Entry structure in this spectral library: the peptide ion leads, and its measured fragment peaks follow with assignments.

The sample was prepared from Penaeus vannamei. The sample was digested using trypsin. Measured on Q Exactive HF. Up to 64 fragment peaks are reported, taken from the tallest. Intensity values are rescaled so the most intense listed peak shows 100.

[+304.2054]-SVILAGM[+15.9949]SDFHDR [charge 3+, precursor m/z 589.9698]
101.071 (6)
110.072 (55) imm(H)
124.039 (6)
136.076 (14)
139.087 (6)
141.093 (15)
143.101 (8)
145.099 (12)
147.110 (12)
149.116 (7)
153.107 (7)
157.097 (7)
159.104 (7)
160.088 (9)
163.111 (7)
173.092 (6)
175.119 (45) y1
201.182 (26)
203.184 (13)
205.190 (6)
219.192 (24)
221.194 (11)
223.155 (7)
223.201 (9)
228.098 (9)
253.077 (11)
290.144 (12) y2
305.208 (19)
323.217 (10)
341.182 (6)
359.240 (6)
374.229 (17)
392.238 (32) b1
418.293 (7)
420.238 (8)
427.207 (10) y3
451.315 (31)
458.700 (8) y8-64^2
463.314 (14) a2
473.297 (29) b2-18
477.258 (6)
490.696 (6) y8^2
491.308 (100) b2
562.348 (6)
574.272 (29) y4
576.396 (13) a3
603.389 (7)
604.391 (96) b3
623.398 (6)
676.893 (21)
689.300 (13) y5
717.477 (24) b4
722.461 (6)
738.464 (7)
770.467 (7)
776.329 (23) y6
845.532 (6) b6
859.370 (8) y7-64
916.387 (32) y8-64
929.507 (6)
980.386 (13) y8
987.430 (27)
1051.417 (11) y9
1100.517 (11)
Certainty: very high

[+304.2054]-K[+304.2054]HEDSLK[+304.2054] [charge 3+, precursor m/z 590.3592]
110.072 (64) imm(H)
129.103 (10)
130.087 (11)
139.087 (11)
141.093 (19)
143.101 (27)
143.111 (14)
145.099 (44)
145.110 (15)
147.111 (24)
149.117 (11)
156.077 (10)
157.097 (15)
158.080 (13)
158.093 (10)
159.104 (22)
160.088 (28)
161.110 (14)
163.111 (30)
175.119 (38)
201.182 (100)
203.184 (27)
205.191 (14)
219.192 (87)
221.194 (29)
223.201 (14)
232.140 (90)
288.204 (23)
301.132 (11)
305.209 (31)
317.172 (10)
319.191 (15)
323.217 (68)
330.142 (9)
369.258 (26) b1^2
376.247 (10)
386.215 (19)
420.236 (13)
423.791 (14)
437.787 (20) b2^2
442.273 (11)
451.316 (47) y1
488.318 (11)
502.313 (15) b3^2
505.326 (12)
533.324 (15)
548.367 (10)
559.823 (29) b4^2
562.348 (11)
575.981 (14)
580.801 (15)
584.362 (14) prec-18^3
585.328 (9)
651.434 (12) y3
732.427 (9)
732.936 (54)
766.463 (11) y4
775.946 (23)
803.979 (10)
804.978 (26)
812.987 (10)
813.479 (12)
813.988 (22)
876.391 (10)
Certainty: high

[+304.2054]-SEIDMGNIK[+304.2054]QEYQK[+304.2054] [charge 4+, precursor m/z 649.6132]
101.071 (13) imm(Q)
102.055 (10) imm(E)
104.053 (33) imm(M)
110.071 (65)
136.076 (56) imm(Y)
139.086 (13)
141.093 (22)
143.099 (35)
145.099 (44)
145.110 (15)
147.110 (20)
153.109 (15)
156.077 (16)
157.098 (13)
159.091 (20)
159.104 (13)
160.088 (13)
161.110 (19)
163.111 (30)
166.114 (21)
169.096 (11)
169.133 (11)
175.119 (37)
179.048 (11)
197.128 (23)
201.182 (86)
203.183 (19)
205.189 (11)
219.192 (87)
221.194 (28)
223.201 (14)
253.079 (14)
270.144 (13)
280.095 (10)
305.209 (52) whole tag
314.207 (33)
319.188 (40)
323.217 (31)
387.271 (11)
388.279 (12)
392.240 (17) b1
402.242 (11)
418.294 (14)
451.315 (100) y1
461.298 (12)
521.284 (60) b2
556.309 (13)
561.365 (20) y2-18
562.352 (30) y2-17
576.357 (11)
579.377 (23) y2
616.679 (17)
634.371 (21) b3
654.338 (20)
716.425 (26) y6^2
742.438 (25) y3
749.395 (84) b4
765.396 (13)
767.417 (12)
798.943 (11) b9^2
836.439 (20)
871.481 (14) y4
937.454 (14) b6
1051.502 (38) b7
Certainty: very high

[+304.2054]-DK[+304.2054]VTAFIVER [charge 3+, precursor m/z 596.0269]
110.072 (100)
136.076 (29)
141.093 (14)
143.099 (17)
145.100 (26)
147.110 (15)
153.107 (20)
158.081 (15)
158.093 (11) y1-17
159.104 (11)
160.088 (23)
163.097 (15)
163.111 (19)
175.119 (79) y1
183.149 (10)
186.140 (13)
201.182 (68)
203.184 (21)
219.193 (53)
221.194 (20)
253.079 (24)
255.086 (11)
258.164 (10)
272.160 (24)
286.145 (11)
299.167 (21)
305.209 (24)
323.218 (36)
331.140 (13)
332.143 (20)
361.197 (24)
362.233 (10)
386.212 (12)
388.243 (24)
406.256 (20)
418.293 (11)
420.239 (36) b1
426.773 (15) b2^2
451.316 (34)
460.266 (28)
476.310 (14) b3^2
496.228 (22)
505.236 (17)
543.313 (14)
562.352 (14) b5^2
566.343 (11)
578.313 (13)
635.884 (19) b6^2
663.384 (10) y5
683.923 (17) y9^2
692.422 (10) b7^2
734.422 (11) y6
741.436 (43)
744.398 (11)
784.441 (19)
813.482 (19)
821.490 (10)
822.491 (23)
835.473 (17) y7
885.445 (15)
886.459 (10)
887.471 (13)
1045.489 (10)
1047.551 (10)
Certainty: very high